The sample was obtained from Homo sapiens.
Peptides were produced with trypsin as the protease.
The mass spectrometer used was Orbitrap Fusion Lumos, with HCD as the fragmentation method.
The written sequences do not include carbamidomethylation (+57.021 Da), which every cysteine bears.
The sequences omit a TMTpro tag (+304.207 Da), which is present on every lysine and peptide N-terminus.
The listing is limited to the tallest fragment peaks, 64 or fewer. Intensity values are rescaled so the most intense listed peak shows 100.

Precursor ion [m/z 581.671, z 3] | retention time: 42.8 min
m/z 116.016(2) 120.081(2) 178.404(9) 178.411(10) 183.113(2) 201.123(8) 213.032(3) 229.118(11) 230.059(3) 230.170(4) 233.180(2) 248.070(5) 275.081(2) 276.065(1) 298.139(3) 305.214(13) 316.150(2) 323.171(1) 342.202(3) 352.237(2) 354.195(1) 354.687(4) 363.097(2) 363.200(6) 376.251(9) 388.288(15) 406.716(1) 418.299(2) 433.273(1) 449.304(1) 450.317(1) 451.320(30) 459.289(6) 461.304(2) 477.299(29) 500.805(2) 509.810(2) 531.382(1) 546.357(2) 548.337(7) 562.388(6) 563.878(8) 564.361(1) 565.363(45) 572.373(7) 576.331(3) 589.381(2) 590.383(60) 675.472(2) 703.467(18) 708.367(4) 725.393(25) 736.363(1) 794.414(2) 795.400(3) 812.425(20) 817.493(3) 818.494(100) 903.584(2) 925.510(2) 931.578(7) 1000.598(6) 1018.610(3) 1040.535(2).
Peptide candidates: {"ATILDLSCNK": 0.99}
Formula: C63[13C]14H133N15[15N]4O23S; Theoretical neutral mass: 1741.9894 Da; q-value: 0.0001; From protein: Leucine-rich repeat-containing protein 59 (LRRC59, Q96AG4); Location: 41-50; Precursor neutral mass: 1741.991 Da; Order not shown by the fragments: none
Fragment annotation: b5 (818.494); b3 (590.383); y2 (565.363); y1 (451.320); b2 (477.299); y3 (725.393); y4 (812.425); b4 (703.467); whole tag (305.214); int. LD (229.118); b1 (376.251); int. LS (201.123); b6 (931.578); b3-H2O (572.373); y2-NH3 (548.337); y3++ (363.200); b7-H2O (1000.598); a3 (562.388); b2-H2O (459.289); int. SC (248.070); y3-NH3 (708.367); y3-NH3++ (354.687); y4-NH3 (795.400); b7 (1018.610); int. ILD (342.202); int. DLS-H2O (298.139); int. SC-H2O (230.059); int. CN (275.081); int. DLS (316.150); y6 (1040.535); a6 (903.584); y5 (925.510); y4-H2O (794.414); a4 (675.472); int. LS-H2O (183.113); a2 (449.304); y4++ (406.716)